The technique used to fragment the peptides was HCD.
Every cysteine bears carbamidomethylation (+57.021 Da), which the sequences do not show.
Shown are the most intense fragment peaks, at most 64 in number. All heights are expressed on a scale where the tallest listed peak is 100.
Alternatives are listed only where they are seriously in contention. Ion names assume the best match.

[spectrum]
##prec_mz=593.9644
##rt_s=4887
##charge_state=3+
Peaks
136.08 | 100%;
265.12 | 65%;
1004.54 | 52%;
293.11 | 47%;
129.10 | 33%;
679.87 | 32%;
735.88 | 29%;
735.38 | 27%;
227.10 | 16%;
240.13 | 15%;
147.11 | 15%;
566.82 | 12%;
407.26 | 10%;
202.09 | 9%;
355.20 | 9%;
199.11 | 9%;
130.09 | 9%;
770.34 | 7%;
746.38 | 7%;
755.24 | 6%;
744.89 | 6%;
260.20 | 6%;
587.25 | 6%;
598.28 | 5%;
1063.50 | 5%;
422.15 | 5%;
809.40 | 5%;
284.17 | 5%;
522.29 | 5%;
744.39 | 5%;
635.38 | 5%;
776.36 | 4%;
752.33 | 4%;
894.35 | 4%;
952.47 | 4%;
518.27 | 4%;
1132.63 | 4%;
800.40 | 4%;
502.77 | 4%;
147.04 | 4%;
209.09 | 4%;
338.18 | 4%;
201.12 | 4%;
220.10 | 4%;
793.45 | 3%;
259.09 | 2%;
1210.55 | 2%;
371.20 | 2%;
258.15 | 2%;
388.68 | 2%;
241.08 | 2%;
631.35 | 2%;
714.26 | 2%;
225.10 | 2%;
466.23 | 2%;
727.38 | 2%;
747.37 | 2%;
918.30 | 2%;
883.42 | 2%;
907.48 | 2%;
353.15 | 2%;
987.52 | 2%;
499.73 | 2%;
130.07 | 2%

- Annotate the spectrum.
  129.10 y1-H2O, 130.09 y1-NH3, 136.08 Imm-Y, 147.11 y1, 199.11 EP-CO internal, 209.09 EP-H2O internal, 227.10 EP internal, 240.13 EK-H2O internal, 241.08 EE-H2O internal, 258.15 EK internal, 259.09 EE internal, 260.20 y2, 265.12 a2, 293.11 b2, 355.20 PEK internal, 407.26 y3, 422.15 b3, 502.77 y9^2, 522.29 y4, 566.82 y10^2, 598.28 PNSALD internal, 635.38 y5, 679.87 y12^2, 735.38 y13-H2O^2, 735.88 y13-NH3^2, 744.39 y13^2, 744.89 y13^2 13C, 752.33 b13-NH3^2, 800.40 y14-NH3^2, 907.48 y8, 987.52 y9-NH3, 1004.54 y9, 1132.63 y10

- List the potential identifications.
  YEEPEKPNSALDFLK
Assignment confidence: 99%

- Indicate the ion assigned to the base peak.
  m/z 136.08, ion Imm-Y, the immonium ion of tyrosine.

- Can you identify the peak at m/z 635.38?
  The peak at m/z 635.38 is the ion y5, which here means the last 5 residues (LDFLK), charge 1+.

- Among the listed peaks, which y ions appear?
  y1, y2, y3, y4, y5, y8, y9, y10, y12 and y13.

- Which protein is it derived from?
  c-Myc-binding protein (MYCBP, Q99417), residues 35 to 49.